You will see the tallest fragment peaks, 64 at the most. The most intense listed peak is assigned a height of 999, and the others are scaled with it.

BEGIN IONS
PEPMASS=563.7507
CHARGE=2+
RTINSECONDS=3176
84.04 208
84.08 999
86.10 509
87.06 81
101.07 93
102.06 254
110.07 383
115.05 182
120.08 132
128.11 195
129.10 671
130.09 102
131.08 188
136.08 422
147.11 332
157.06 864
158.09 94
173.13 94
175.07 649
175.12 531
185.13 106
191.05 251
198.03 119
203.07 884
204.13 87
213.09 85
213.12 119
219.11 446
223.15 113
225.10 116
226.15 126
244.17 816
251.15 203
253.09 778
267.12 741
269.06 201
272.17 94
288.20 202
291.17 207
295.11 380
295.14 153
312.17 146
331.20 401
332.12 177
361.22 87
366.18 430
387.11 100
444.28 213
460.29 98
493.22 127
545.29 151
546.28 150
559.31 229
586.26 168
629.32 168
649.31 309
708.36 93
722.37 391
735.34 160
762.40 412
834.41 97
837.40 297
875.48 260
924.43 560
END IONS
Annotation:
84.08: immonium K-NH3
86.10: immonium L/I
129.10: y1-H2O
130.09: y1-NH3
136.08: immonium Y
147.11: y1
175.07: a2
203.07: b2
226.15: y2-H2O
244.17: y2
331.20: y3
387.11: b4-H2O
444.28: y4
559.31: y5
722.37: y6
837.40: y7
924.43: y8
Top hit: SDSDYDLSPK
Confidence: confident
Modified residues: none; Chemical formula: C47H71N11O21; Theoretical neutral mass: 1125.4826 Da; Precursor error: +3.8 ppm; Explained intensity: 42%; Bonds covered: 8 of 9; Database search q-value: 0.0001

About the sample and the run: Species: Mus musculus. Protein cleavage by trypsin. Recorded on Q Exactive Plus.